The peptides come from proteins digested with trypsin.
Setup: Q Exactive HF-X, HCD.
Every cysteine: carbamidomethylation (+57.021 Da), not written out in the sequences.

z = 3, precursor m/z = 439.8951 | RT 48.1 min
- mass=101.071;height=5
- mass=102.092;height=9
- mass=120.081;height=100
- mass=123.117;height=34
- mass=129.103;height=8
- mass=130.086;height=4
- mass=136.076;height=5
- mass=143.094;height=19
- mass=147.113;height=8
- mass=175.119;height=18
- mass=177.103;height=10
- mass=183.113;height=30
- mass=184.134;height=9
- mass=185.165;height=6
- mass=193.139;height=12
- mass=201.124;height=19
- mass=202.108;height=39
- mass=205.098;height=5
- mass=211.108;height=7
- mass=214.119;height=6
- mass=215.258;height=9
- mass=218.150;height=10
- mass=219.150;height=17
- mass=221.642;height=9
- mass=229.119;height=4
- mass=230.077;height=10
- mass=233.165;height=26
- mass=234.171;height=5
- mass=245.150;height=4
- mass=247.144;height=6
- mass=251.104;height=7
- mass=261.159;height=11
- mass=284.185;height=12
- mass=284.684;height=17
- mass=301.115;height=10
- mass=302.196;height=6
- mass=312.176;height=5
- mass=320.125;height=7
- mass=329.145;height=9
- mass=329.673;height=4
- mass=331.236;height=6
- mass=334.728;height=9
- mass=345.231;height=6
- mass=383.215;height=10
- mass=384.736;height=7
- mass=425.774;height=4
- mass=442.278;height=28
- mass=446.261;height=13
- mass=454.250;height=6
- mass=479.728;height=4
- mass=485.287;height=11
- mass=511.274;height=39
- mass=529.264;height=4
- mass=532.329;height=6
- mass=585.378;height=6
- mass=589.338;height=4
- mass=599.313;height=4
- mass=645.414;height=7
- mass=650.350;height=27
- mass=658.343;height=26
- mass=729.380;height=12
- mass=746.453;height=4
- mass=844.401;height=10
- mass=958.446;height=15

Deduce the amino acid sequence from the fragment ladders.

The precursor sits at m/z 439.8951 with charge 3+, so the neutral mass is 1316.663 Da.

y ladder, read from the C-terminal end, beginning with water plus a proton (19.018):
y1 175.119: +156.101 = R
y2 312.176: +137.057 = H
y3 383.215: +71.039 = A
y4 454.250: +71.035 = A
y5 511.274: +57.024 = G
y6 658.343: +147.069 = F
y7 729.380: +71.037 = A
y8 844.401: +115.021 = D
y9 958.446: +114.045 = N
Last y ion to whole peptide (MH+): 359.22 = an unassigned stretch

What the steps support is [359.22]NDAFGAAHR; they leave the rest open.

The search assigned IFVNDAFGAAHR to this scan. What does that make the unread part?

IFV weighs 359.221, for the gap of 359.22.
Total: 1316.663 Da calculated, 1316.663 Da from the precursor.

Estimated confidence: confident, 99%
Peak identities: 120.081 imm. F | 175.119 y1 | 233.165 a2 | 261.159 b2 | 301.115 int. NDA | 312.176 y2 | 329.145 int. VND | 329.673 y6(2+) | 383.215 y3 | 454.250 y4 | 479.728 y9(2+) | 511.274 y5 | 529.264 y10(2+) | 658.343 y6 | 729.380 y7 | 844.401 y8 | 958.446 y9